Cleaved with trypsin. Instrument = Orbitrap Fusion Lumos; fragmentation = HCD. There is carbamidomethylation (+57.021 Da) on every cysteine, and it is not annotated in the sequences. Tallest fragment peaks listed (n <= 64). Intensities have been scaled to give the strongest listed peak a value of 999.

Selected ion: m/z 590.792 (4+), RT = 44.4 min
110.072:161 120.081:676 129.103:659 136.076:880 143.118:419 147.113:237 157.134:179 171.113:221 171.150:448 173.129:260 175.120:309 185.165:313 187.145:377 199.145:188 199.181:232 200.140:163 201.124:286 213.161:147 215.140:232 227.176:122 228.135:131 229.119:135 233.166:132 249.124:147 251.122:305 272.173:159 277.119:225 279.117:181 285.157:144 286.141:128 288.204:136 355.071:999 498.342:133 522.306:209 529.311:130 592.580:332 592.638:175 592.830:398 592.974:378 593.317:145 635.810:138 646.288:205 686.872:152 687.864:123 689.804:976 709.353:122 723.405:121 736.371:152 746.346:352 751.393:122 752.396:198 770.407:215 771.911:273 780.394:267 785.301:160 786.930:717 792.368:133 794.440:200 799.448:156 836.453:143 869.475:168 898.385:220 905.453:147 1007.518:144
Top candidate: EGLKEVNVLSCDGAHYLYHR, probable, 90%
Modifications: only the fixed ones
Calculated monoisotopic mass: 2359.1379 Da
Intensity explained: 21%
Cleavages seen: 6 of 19
Order not fixed by the main ion series: E1-N7, C11-H15, Y16-H19
Peak assignments: 110.07 (immonium H) | 136.08 (immonium Y) | 175.12 (y1) | 646.29 (y10++) | 689.80 (y11++) | 746.35 (y12++) | 751.39 (y5) | 752.40 (b7-H2O) | 770.41 (b7) | 869.48 (b8)